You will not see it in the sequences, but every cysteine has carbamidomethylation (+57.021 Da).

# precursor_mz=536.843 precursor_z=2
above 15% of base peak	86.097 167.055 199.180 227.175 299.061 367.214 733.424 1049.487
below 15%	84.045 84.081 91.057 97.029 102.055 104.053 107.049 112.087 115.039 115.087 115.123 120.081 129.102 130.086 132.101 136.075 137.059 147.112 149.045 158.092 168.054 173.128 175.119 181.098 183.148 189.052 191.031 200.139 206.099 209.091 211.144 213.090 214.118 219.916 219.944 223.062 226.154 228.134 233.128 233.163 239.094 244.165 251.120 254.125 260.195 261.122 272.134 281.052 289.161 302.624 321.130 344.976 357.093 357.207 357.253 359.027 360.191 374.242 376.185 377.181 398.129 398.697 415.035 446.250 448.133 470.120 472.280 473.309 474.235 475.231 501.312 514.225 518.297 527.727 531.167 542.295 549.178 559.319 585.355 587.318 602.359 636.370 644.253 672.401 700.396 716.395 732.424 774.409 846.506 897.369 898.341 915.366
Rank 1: LILPYVNLK
How sure: confident, 99%
Next best: -
Formula: C53H89N11O12; Monoisotopic mass: 1071.6692 Da; Backbone bonds with an ion: 7 of 8; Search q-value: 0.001; Protein: Isocitrate dehydrogenase [NADP] (PF3D7_1345700, Q8I6T2); Position in protein: 59-67; Measured neutral mass: 1071.671 Da
Fragment ions:
  84.081 immonium K-NH3
  86.097 immonium L/I
  129.102 y1-H2O
  130.086 y1-NH3
  136.075 immonium Y
  147.112 y1
  183.148 internal LP-CO
  199.180 a2
  200.139 internal NL-CO
  211.144 internal LP
  214.118 internal VN
  227.175 b2
  228.134 internal NL
  233.128 internal PY-CO
  260.195 y2
  261.122 internal PY
  360.191 internal PYV
  367.214 y6^2
  374.242 y3
  377.181 internal YVN
  473.309 y4
  474.235 internal PYVN
  587.318 internal PYVNL
  636.370 y5
  716.395 y6-NH3
  733.424 y6
  846.506 y7

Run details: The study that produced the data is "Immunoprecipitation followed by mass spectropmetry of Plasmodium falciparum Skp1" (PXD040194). The sample originates from Plasmodium falciparum 3D7. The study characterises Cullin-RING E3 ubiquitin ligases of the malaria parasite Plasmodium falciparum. The peptides come from proteins digested with trypsin. Instrument: Q Exactive HF; fragmentation: HCD.